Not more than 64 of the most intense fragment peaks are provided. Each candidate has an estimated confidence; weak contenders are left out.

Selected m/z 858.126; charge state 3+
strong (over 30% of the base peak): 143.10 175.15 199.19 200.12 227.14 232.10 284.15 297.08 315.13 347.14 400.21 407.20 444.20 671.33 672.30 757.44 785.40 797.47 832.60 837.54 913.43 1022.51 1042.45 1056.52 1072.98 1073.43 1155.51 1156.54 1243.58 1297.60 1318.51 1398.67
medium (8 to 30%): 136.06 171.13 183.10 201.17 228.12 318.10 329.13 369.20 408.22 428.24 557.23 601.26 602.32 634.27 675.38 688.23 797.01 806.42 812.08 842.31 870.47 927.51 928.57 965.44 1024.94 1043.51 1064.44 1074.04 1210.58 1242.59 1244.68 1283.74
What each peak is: 175.15 = y1; 232.10 = y2; 347.14 = y3; 444.20 = y4; 557.23 = y5; 757.44 = y7; 870.47 = y8; 927.51 = y9; 1056.52 = y10; 1155.51 = y11; 1283.74 = y12; 1398.67 = y13; 1024.94 = y20²⁺; 1073.43 = y21²⁺; 315.13 = b3; 428.24 = b4; 329.13 = y3-H2O; 183.10 = b2-H2O; 297.08 = b3-H2O; 136.06 = imm(Y)
Top hit: VTNLPSIGYTAGDKVEGLSLLPDGR
Confidence: 0.99
Modified residues: none; Chemical formula: C113H186N30O38; Theoretical neutral mass: 2571.3544 Da; Bonds covered: 15 of 24; Source protein: Hemolysin-type calcium-binding region (Tery_3467, Q10YW6); Location: 615-639; Taxon: Trichodesmium erythraeum; Neutral mass: 2571.356 Da

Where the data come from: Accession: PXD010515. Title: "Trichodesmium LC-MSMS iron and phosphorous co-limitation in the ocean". The sample derives from Trichodesmium erythraeum IMS101. Conditions of this sample: strain: IMS101. Digestion was done with trypsin. Data were collected on Orbitrap Fusion. Fragment masses are of low resolution, good to about 0.5 m/z.